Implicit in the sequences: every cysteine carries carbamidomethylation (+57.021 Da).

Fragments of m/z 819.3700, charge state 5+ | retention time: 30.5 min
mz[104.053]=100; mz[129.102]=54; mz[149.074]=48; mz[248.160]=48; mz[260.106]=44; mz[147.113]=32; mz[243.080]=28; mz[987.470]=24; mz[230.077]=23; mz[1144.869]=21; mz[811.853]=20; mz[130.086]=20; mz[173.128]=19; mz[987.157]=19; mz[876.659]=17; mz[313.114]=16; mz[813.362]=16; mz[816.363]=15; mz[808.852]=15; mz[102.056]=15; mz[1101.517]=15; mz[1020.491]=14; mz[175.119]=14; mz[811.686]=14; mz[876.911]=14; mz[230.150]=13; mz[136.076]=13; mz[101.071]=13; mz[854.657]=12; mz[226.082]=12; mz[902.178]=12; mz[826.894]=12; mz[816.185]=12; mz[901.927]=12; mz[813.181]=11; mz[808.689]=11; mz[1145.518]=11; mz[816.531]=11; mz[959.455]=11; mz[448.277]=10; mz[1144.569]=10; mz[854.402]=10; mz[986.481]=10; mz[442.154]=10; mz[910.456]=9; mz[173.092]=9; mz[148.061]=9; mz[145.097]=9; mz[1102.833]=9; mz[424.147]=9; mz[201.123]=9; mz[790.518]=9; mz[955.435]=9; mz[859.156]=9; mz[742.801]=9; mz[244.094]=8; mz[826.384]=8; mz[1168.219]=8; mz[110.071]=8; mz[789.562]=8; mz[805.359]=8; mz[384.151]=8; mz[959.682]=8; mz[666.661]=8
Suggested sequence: MQNDTAEN(deam)ETTEKEEKSESRQERYEIEETETVTK
Est. probability: 0.25
Lower-ranked matches: MQN(deam)DTAENETTEKEEKSESRQERYEIEETETVTK (0.20); MQNDTAENETTEKEEKSESRQ(deam)ERYEIEETETVTK (0.10)
Too few site-determining ions to place the modification firmly.
Neutral mass: 4091.814 Da
Annotated peaks for the leading candidate:
* 147.113 = y1
* 248.160 = y2
* 448.277 = y4
* 666.661 = y16+++
* 1020.491 = y25+++
* 1144.869 = y28+++
* 260.106 = b2
* 129.102 = y1-H2O
* 130.086 = y1-NH3
* 230.150 = y2-H2O
* 243.080 = b2-NH3
* 101.071 = immonium Q
* 102.056 = immonium E
* 104.053 = immonium M
* 136.076 = immonium Y

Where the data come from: Sample source (organism): Homo sapiens. The sample: material: peripheral blood mononuclear cells; treatment: inflammatory stimulation plus dexamethasone; extract: nuclear proteins; method: Q Exactive LC-MS/MS. Proteolysis: trypsin. For these spectra the fragmentation method was HCD.